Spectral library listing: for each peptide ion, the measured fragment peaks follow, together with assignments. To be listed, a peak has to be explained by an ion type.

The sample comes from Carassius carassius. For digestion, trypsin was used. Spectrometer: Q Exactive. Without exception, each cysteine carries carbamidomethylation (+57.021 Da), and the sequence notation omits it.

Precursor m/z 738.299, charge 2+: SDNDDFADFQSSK
203.066 | 11 b2
321.175 | 21 y3
596.306 | 14 y5
711.330 | 55 y6
782.369 | 100 y7
929.427 | 31 y8
1044.449 | 25 y9
Probability: 0.99

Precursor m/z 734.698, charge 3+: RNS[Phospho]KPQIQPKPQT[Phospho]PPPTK
271.152 | 3 b2
340.173 | 3 b3-H3PO4
345.213 | 3 y3
442.268 | 7 y4
467.766 | 3 b8-H3PO4²⁺
468.268 | 4 b4-H3PO4
521.309 | 4 y5-H2O
539.320 | 55 y5
566.243 | 2 b4
622.353 | 1 y6-H3PO4
806.458 | 3 b7-H3PO4
832.398 | 1 b13²⁺
847.472 | 3 y8-H3PO4
904.437 | 4 b7
917.487 | 3 y16-H3PO4²⁺
934.523 | 7 b8-H3PO4
945.446 | 9 y8
1032.498 | 9 b8
1072.623 | 4 y10-H3PO4
1159.672 | 5 b10-H3PO4
1170.588 | 12 y10
1257.651 | 4 b10
1565.795 | 59 b13-H3PO4
2202.083 | 100 precursor
Probability: 0.99